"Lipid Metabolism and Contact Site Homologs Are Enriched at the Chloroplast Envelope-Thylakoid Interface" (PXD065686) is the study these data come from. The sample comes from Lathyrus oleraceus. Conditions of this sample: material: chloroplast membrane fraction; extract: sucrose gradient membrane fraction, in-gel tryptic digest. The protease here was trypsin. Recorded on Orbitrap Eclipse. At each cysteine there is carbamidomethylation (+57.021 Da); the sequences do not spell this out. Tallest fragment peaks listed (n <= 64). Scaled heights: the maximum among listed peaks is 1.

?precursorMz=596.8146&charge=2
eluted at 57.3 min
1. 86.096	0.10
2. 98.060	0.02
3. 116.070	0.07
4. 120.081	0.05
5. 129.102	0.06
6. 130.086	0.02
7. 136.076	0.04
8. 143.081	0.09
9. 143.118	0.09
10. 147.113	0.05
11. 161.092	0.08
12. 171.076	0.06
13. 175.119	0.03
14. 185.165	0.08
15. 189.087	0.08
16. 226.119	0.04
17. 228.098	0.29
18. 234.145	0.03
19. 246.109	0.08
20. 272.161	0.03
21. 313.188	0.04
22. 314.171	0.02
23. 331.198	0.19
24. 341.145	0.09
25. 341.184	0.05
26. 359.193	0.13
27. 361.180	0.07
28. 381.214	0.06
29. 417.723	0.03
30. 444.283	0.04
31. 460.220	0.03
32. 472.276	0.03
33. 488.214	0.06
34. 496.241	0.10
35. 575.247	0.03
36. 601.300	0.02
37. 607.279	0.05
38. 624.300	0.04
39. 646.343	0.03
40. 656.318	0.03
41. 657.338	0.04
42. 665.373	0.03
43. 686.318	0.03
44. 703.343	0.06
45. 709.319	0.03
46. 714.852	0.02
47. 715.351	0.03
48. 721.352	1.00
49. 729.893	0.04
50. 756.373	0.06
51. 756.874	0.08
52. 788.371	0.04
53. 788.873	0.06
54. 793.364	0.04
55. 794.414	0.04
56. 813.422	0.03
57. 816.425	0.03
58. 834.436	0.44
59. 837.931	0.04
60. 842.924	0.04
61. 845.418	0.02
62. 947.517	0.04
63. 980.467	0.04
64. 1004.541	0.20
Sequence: STGILPQDFSK
Posterior probability: 0.99
Other contenders: none
Taxon: Pisum sativum
Peak identities:
m/z 721.35: y6
m/z 834.44: y7
m/z 228.10: b3-H2O
m/z 1004.54: y9
m/z 331.20: a4
m/z 359.19: b4
m/z 86.10: Imm-L/I
m/z 496.24: y4
m/z 341.15: int(PQD)
m/z 161.09: a2
m/z 189.09: b2
m/z 246.11: b3
m/z 361.18: y6(2+)
m/z 381.21: y3
m/z 129.10: y1-H2O
m/z 171.08: b2-H2O
m/z 703.34: y6-H2O
m/z 488.21: int(PQDF)
m/z 341.18: b4-H2O
m/z 147.11: y1
m/z 120.08: Imm-F
m/z 607.28: y5-NH3
m/z 444.28: a5
m/z 624.30: y5
m/z 226.12: int(PQ)
m/z 947.52: y8
m/z 816.43: y7-H2O
m/z 234.15: y2
m/z 575.25: int(PQDFS)
m/z 472.28: b5
m/z 272.16: int(TGI)
m/z 417.72: y7(2+)
m/z 130.09: y1-NH3